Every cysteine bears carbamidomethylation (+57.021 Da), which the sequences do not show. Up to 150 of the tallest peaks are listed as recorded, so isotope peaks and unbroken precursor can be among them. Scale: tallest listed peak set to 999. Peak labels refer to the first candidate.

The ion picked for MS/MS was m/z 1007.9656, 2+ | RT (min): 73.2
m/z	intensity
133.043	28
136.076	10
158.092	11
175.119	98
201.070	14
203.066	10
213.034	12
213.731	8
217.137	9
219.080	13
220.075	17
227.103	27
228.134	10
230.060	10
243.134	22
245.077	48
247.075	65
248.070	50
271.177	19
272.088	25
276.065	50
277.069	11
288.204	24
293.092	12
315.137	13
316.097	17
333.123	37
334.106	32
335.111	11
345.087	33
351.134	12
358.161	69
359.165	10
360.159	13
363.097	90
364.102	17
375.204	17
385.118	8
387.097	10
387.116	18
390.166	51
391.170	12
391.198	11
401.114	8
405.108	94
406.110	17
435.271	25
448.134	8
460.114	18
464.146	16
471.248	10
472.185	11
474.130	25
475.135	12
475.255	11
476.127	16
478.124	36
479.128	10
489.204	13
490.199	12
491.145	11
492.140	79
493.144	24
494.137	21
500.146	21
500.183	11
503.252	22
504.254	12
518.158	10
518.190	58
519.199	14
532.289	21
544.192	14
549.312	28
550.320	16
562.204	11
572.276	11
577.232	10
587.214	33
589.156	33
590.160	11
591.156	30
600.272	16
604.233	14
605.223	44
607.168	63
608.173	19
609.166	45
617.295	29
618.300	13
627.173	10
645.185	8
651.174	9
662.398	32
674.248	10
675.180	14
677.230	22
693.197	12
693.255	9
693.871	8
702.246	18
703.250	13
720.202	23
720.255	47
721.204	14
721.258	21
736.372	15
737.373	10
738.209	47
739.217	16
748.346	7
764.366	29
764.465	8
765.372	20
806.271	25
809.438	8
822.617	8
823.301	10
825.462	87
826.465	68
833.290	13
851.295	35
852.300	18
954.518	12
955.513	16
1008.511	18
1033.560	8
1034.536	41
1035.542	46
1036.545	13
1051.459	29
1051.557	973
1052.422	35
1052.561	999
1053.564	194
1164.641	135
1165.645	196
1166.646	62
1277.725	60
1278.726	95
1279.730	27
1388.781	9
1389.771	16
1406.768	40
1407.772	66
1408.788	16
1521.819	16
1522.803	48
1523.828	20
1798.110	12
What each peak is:
133.043: C(cam) immonium
136.076: Y immonium
158.092: y1-NH3
175.119: y1
219.080: a2
247.075: b2
271.177: y2-NH3
288.204: y2
316.097: b3-H2O
334.106: b3
335.111: b3 isotope
345.087: internal-DSC-H2O
358.161: internal-DEL
359.165: internal-DEL isotope
363.097: internal-DSC
364.102: internal-DSC isotope
375.204: internal-LNF
387.097: internal-CDE-H2O
390.166: internal-PEY
391.170: internal-PEY isotope
391.198: internal-YLN
405.108: internal-CDE
406.110: internal-CDE isotope
435.271: y3
471.248: internal-DELI
476.127: b4-H2O
478.124: internal-DSCD
479.128: internal-DSCD isotope
492.140: internal-SCDE
493.144: internal-SCDE isotope
494.137: b4
503.252: internal-IPEY
504.254: internal-IPEY isotope
518.190: internal-CDEL
532.289: y4-NH3
549.312: y4
550.320: y4 isotope
591.156: b5-H2O
609.166: b5
617.295: internal-PEYLN
618.300: internal-PEYLN isotope
662.398: y5
720.202: b6-H2O
721.204: b6-H2O isotope
738.209: b6
739.217: b6 isotope
764.366: internal-PEYLNF
765.372: internal-PEYLNF isotope
823.301: a7
825.462: y6
826.465: y6 isotope
851.295: b7
852.300: b7 isotope
1034.536: y8-NH3
1035.542: y8-NH3 isotope
1036.545: y8-NH3 2nd isotope
1051.557: y8
1052.561: y8 isotope
1053.564: y8 2nd isotope
1164.641: y9
1277.725: y10
1406.768: y11
1407.772: y11 isotope
Putative IDs:
  MDSCDELIPEYLNFIR, probability 99%
Molecular formula: C88H135N21O29S2
Calculated mass: 2013.9176 Da
Share of listed intensity explained: 70%
From protein: Heat shock protein HSP 90-beta (HSP90AB1, P08238)
Taxon: Homo sapiens
Residues the ladder does not order: M1-D2, P9-E10

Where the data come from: Origin (species): Homo sapiens. Conditions of this sample: clinical group: histologically normal; time: adult; material: monocytes; extract: basic reversed-phase peptide fractionation; method: basic reversed-phase fractionation, LTQ Orbitrap Elite; fraction: 24. Note that fragmentation was by HCD.